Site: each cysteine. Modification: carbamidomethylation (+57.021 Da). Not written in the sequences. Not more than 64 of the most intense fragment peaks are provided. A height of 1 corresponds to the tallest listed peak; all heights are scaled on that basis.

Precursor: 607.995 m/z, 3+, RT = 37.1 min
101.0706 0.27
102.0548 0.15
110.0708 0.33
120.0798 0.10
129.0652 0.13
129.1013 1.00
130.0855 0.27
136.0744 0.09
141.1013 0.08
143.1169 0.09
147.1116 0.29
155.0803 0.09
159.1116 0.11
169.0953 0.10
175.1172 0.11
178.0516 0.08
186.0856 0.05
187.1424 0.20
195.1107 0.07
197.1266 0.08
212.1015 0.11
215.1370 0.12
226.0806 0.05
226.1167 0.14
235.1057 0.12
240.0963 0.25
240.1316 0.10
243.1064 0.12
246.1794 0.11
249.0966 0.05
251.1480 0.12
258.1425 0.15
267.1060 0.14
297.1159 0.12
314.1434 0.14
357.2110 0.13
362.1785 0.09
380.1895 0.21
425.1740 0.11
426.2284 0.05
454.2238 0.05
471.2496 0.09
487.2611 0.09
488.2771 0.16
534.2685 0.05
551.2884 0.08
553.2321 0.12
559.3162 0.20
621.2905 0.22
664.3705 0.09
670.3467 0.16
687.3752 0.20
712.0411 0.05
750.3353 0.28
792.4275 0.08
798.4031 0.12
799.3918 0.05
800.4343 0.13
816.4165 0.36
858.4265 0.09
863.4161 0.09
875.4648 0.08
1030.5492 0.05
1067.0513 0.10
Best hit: [Carbamyl]-KIHEIQTIEQANQVK
Probability: 55%
Also possible: K[Carbamyl]IHEIQTIEQANQVK 30%
Assigned peaks for the first candidate: 101.0706 = immonium Q, 102.0548 = immonium E, 110.0708 = immonium H, 129.1013 = y1-H2O, 130.0855 = y1-NH3, 147.1116 = y1, 246.1794 = y2, 314.1434 = int. QAN, 357.2110 = y3-NH3, 362.1785 = int. IHE-H2O, 380.1895 = int. IHE, 471.2496 = y4-NH3, 488.2771 = y4, 534.2685 = b4-NH3, 551.2884 = b4, 559.3162 = y5, 664.3705 = b5, 670.3467 = y6-NH3, 687.3752 = y6, 792.4275 = b6, 798.4031 = y7-H2O, 799.3918 = y7-NH3, 816.4165 = y7, 875.4648 = b7-H2O, 1030.5492 = y9

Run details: organism=Streptomyces coelicolor A3(2). YEME cultures treated with 0.25 µg/ml tetracycline for 2 h; 70S ribosomes purified by sucrose gradient, urea denatured, reduced, alkylated, trypsin digested, C18 cleaned; nanoLC C18 100 min gradient, Q Exactive HCD, label-free quantification in MaxQuant. Conditions of this sample: strain: A3(2); material: 70S ribosome fraction; genotype: wblC deletion mutant; treatment: tetracycline; dose: 0.25 µg/ml; time: 2 h. The peptides come from proteins digested with trypsin. Which instrument and fragmentation? Q Exactive and HCD.